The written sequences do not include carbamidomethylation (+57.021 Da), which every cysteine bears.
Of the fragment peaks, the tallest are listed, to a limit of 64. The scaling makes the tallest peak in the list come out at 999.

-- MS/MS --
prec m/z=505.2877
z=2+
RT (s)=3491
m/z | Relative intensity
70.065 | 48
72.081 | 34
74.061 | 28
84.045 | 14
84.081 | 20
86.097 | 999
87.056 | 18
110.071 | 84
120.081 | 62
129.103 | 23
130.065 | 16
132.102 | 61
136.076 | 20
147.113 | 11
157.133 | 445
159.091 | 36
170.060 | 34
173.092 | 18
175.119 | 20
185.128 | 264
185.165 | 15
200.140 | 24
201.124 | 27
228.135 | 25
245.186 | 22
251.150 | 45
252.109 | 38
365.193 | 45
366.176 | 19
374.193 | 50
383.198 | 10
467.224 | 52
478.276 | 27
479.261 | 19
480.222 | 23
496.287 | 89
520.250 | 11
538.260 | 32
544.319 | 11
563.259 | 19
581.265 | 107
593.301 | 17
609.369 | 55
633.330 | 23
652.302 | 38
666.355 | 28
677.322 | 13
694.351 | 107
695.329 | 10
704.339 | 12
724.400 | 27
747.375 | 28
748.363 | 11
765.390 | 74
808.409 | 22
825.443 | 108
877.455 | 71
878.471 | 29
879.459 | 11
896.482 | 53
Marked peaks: y1 at 132.102, y2 at 245.186, y4 at 496.287, y5 at 609.369, y6 at 724.400, y7 at 825.443, y8 at 896.482, b2 at 185.128, b7 at 765.390, b7(2+) at 383.198, b8 at 878.471, y4-18 at 478.276, y4-17 at 479.261, y8-17 at 879.459, b6-18 at 633.330, b7-18 at 747.375, b7-17 at 748.363, b7-18(2+) at 374.193, a2 at 157.133, int. AT at 173.092, int. NL-28 at 200.140, int. NL at 228.135, int. LH at 251.150, int. HN at 252.109, int. LHN at 365.193, int. DLH at 366.176, int. TDLH at 467.224, int. DLHN at 480.222, immonium T at 74.061, immonium L/I at 86.097, immonium N at 87.056, immonium H at 110.071
Assignment: LATDLHNLL [near certain, 99%]
Modifications: none; Molecular formula: C45H76N12O14; Monoisotopic mass: 1008.5604 Da; Matched intensity: 76%; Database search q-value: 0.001; Species: Sordaria macrospora; Measured neutral mass: 1008.561 Da; Cleavage: one end was not made by the enzyme; Order not fixed by the main ion series: H6-N7

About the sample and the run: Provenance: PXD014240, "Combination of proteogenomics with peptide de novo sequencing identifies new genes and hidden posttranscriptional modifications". Sampled organism(s): Sordaria macrospora. Sample details: strain: R19027 (wild type); genotype: wild type; genome: PRJNA391581; material: mycelium; time: 7 days; medium: BMM liquid medium; method: trypsin digestion, pH 8. Enzyme: trypsin.